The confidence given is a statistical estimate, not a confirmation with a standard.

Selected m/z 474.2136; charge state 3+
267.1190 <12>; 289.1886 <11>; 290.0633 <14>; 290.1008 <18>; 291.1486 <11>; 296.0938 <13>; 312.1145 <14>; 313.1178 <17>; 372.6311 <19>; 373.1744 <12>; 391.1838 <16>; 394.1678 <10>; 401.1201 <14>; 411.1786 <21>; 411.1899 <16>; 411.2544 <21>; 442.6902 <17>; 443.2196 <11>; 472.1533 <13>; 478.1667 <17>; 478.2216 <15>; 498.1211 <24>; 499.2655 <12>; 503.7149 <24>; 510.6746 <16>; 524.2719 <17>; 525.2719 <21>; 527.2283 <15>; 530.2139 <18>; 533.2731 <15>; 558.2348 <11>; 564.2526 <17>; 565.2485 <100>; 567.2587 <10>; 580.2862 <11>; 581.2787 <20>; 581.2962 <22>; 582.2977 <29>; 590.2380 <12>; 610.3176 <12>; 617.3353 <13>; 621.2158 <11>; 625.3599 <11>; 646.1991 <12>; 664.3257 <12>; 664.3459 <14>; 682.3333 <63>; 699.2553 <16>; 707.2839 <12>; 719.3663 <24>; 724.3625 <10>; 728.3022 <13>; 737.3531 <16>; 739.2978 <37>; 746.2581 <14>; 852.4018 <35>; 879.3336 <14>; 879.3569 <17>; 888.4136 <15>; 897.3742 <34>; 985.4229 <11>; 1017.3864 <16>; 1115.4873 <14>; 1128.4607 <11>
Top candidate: C(+71.04)HVIGTC(+71.04)SSDEK
Certainty: near certain
Molecular formula: C56H93N17O22S2
Mass error: +4.7 ppm
Intensity explained: 35%
Backbone bonds with an ion: 8 of 11
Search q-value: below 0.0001
From protein: Prostaglandin reductase 3 (PTGR3, Q8N4Q0)
Taxon: Homo sapiens
Measured neutral mass: 1419.619 Da
Fragment assignments: y3 +DEK 391.18, y4 +S 478.22, y5 +S 565.25, y6 +C(+71.04) 739.30, y8 +GT 897.37, b2 +C(+71.04)H 312.11, b3 +V 411.18, b4 +I 524.27, b5 +G 581.28, b5^2+ 291.15, b6 +T 682.33, y3-H2O 373.17, y8-H2O 879.36, b6-H2O 664.33, internal-SSD 290.10

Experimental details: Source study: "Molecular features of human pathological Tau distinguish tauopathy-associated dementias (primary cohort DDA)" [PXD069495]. The sample is from Homo sapiens. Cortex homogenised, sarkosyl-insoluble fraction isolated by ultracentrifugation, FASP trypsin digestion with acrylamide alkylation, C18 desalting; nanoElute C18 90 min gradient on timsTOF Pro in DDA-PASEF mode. The sample: material: cerebral cortex; clinical group: chronic traumatic encephalopathy; extract: sarkosyl-insoluble fraction. The digestion used trypsin. The peptides were measured on timsTOF Pro.